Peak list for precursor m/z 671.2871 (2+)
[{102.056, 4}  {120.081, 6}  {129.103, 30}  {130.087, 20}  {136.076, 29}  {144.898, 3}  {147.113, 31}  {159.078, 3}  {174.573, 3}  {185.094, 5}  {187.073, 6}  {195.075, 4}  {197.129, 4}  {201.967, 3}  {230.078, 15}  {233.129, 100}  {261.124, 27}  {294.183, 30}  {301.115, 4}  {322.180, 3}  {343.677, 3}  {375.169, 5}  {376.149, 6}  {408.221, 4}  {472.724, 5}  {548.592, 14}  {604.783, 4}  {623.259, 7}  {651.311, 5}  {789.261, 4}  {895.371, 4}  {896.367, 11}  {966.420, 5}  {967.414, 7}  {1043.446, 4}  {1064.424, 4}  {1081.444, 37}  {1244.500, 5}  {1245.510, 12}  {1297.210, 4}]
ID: PYN[+0.9840]AEDNENFK
Match probability: 0.95
Modifications: deamidation on N3
Formula: C58H80N14O23
Calculated monoisotopic mass: 1340.5521 Da
Error: +5.6 ppm
Share of listed intensity explained: 77%
Bonds covered: 8 of 10
Source protein: CXXC motif containing zinc binding protein (CZIB, Q9NWV4)
Neutral mass: 1340.560 Da
Interpreted peaks: imm E 102.056, imm F 120.081, y1-H2O 129.103, y1-NH3 130.087, imm Y 136.076, y1 147.113, internal-N[+0.9840]A-CO 159.078, internal-N[+0.9840]A 187.073, internal-DN 230.078, a2 233.129, b2 261.124, y2 294.183, b3 376.149, y3 408.221, y5 651.311, y7 895.371, y8 966.420, y9-NH3 1064.424, y9 1081.444, y10 1244.500

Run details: The sample originates from Homo sapiens. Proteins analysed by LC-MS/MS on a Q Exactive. For digestion, trypsin was used. Ion dissociation was performed by HCD.